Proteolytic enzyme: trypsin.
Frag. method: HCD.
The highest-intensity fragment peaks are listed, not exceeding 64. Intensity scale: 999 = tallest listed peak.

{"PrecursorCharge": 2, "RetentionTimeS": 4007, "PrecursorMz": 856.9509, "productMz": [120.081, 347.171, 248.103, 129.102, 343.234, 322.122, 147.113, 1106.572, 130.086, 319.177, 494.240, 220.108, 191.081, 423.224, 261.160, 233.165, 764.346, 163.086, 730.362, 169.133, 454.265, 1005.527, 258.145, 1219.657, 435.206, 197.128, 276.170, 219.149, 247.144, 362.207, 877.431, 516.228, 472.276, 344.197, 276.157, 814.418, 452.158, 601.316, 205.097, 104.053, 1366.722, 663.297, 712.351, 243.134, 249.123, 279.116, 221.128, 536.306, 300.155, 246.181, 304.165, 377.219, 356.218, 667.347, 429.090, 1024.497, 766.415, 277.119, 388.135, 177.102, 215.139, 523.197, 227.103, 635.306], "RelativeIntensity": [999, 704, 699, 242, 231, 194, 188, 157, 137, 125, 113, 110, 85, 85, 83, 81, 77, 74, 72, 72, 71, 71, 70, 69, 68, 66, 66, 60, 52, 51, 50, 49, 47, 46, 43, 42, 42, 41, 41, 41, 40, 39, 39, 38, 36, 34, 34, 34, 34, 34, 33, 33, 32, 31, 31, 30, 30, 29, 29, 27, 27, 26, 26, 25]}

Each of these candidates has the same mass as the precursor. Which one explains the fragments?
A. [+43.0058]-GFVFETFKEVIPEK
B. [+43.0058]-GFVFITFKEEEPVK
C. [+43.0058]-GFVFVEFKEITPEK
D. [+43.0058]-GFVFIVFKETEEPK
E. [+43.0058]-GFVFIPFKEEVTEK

Result: B, [+43.0058]-GFVFITFKEEEPVK.

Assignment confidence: confident
Labelled peaks: {"F immonium": 120.081, "y1-H2O": 129.102, "y1-NH3": 130.086, "y1": 147.113, "int(PV-CO)": 169.133, "int(PV)": 197.128, "int(IT)": 215.139, "int(FV-CO)": 219.149, "a2": 220.108, "int(TF-CO)": 221.128, "int(EP)": 227.103, "int(FI-CO)": 233.165, "y2": 246.181, "int(FV)": 247.144, "b2": 248.103, "int(TF)": 249.123, "int(KE)": 258.145, "int(FI)": 261.160, "int(FK)": 276.170, "a3": 319.177, "y3": 343.234, "int(FIT-H2O)": 344.197, "b3": 347.171, "int(FIT)": 362.207, "int(TFK)": 377.219, "int(EEE)": 388.135, "y4-H2O": 454.265, "y4": 472.276, "b4": 494.240, "int(KEEE)": 516.228, "y5": 601.316, "y6-H2O": 712.351, "y6": 730.362, "y8": 1005.527, "y9": 1106.572, "y10": 1219.657, "y11": 1366.722}